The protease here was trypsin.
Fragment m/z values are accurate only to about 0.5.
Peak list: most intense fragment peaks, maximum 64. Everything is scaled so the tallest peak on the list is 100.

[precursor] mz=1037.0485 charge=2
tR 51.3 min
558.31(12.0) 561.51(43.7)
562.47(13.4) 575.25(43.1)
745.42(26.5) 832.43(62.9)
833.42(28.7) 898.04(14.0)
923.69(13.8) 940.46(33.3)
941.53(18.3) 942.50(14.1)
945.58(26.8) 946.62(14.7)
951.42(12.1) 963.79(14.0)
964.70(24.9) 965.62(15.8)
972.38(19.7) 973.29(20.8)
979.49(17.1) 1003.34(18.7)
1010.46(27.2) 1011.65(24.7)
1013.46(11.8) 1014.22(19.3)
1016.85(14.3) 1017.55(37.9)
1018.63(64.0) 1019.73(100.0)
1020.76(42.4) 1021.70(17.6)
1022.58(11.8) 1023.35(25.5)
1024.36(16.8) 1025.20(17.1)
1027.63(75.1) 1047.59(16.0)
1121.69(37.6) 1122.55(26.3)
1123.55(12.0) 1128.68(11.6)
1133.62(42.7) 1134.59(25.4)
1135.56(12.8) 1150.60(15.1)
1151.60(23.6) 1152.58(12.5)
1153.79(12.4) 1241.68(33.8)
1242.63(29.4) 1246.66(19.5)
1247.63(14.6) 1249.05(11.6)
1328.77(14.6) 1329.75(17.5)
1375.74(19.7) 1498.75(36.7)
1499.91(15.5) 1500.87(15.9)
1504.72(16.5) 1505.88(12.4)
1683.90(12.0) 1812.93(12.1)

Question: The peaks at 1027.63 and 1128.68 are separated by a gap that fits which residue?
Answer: The distance between the peaks is 101.05, which fits the residue mass of threonine (T), 101.05.

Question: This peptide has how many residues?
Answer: Length: 19 residues.

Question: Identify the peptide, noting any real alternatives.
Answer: KQLAQEELSTLSGINAENK
How sure: 99%

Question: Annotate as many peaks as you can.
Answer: y5-NH3 or y11-H2O++ 558.31; y5 575.25; y7 745.42; y8 832.43; y8 isotope 833.42; b8 940.46; b8 isotope 941.53; y9 945.58; y9 isotope 946.62; y18++ 973.29; b9-NH3 1010.46; b9 1027.63; b10 1128.68; y11 1133.62; y11 isotope 1134.59; b11 1241.68; b11 isotope 1242.63; y12 1246.66; y12 isotope 1247.63; b12 1328.77; y13 1375.74; b14 1498.75; b14 isotope 1499.91; y14 1504.72; y14 isotope 1505.88; b16 1683.90; b17 1812.93